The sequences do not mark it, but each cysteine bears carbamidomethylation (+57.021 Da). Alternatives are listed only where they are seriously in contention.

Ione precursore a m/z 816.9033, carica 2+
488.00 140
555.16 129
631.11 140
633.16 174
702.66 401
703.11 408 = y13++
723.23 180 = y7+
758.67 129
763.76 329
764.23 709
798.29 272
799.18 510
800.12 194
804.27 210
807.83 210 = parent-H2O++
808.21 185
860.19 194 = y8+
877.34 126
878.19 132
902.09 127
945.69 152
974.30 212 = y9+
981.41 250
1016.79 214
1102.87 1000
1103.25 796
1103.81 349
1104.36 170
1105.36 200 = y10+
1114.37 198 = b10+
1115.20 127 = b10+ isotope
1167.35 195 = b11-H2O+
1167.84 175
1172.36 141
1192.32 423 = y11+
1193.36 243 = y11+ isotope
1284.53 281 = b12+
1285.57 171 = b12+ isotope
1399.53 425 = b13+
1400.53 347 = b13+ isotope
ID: VEIVSMNHGFAVDSK - 99%
Molecular formula: C71H113N19O23S; Theoretical neutral mass: 1631.7977 Da; Precursor mass error: -3.5 ppm; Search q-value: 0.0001; Observed mass: 1631.792 Da

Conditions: Sample source (organism): Rhizobium cf. leguminosarum. Conditions of this sample: material: whole cell lysate; treatment: sulfoquinovose. Enzymatic digestion was performed using trypsin. Acquisition: CID on LTQ Orbitrap Elite. Fragment m/z values are accurate only to about 0.5.